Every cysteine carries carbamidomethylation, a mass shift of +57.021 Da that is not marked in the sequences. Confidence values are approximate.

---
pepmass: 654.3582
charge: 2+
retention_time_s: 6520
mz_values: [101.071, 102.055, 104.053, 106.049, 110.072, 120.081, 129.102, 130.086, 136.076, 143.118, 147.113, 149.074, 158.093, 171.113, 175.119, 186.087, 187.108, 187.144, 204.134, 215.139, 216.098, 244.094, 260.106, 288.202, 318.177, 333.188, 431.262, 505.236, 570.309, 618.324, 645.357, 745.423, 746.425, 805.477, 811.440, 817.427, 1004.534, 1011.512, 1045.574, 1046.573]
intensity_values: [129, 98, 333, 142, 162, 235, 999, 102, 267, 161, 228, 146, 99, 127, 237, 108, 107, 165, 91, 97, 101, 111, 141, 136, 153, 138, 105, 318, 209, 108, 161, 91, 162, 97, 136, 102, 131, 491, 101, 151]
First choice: FRDTVLSLGGSR
How sure: probable
Lower-ranked matches: none close
Modifications: none
Share of listed intensity explained: 14%
Backbone bonds with an ion: 3 of 11
Precursor neutral mass: 1306.702 Da
Interpreted peaks: immonium F 120.081; y1-NH3 158.093; y1 175.119; prec-H2O 2+ 645.357; y10 1004.534; b10 1046.573

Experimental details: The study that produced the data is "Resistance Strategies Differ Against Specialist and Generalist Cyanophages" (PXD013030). Conditions of this sample: organism: Synechococcus; treatment: cyanophage infection. The proteins underwent trypsin digestion. Mass spectrometer: Q Exactive. Fragmentation method: HCD.